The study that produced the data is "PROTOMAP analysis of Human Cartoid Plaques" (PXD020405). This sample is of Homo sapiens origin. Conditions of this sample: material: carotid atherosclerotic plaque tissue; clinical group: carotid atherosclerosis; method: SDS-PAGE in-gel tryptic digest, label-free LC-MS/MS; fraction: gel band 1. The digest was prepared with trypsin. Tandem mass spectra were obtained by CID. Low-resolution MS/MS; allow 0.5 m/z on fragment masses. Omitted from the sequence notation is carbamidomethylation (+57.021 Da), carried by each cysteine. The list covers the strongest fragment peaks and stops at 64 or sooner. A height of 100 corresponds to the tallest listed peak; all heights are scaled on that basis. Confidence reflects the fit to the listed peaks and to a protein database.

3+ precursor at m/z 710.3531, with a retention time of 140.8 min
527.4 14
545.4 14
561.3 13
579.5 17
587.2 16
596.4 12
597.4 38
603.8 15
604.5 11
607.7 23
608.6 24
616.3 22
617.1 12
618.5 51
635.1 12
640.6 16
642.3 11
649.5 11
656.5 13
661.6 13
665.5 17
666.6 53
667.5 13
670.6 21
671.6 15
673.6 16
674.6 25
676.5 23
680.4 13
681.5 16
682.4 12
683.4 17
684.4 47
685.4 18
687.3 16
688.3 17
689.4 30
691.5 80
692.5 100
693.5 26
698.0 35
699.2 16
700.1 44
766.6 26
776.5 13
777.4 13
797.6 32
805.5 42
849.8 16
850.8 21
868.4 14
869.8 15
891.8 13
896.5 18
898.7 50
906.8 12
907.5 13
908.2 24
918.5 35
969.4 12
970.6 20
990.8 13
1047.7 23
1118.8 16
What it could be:
* WQ(+0.98)PAIATVDSYVISYTGEK: 30%
* WQPAIATVDSYVISYTGEK picked at isotope +1: 20%
Deamidation and a 13C precursor both add about 1 Da.
Observed mass: 2128.037 Da
Annotated peaks under the best match: y6+ (684.4); y7+ (797.6); y8+ (896.5); y17++ (907.5); b17-H2O++ (918.5); y5+ or b5+ (597.4); y6+ M+1 (685.4)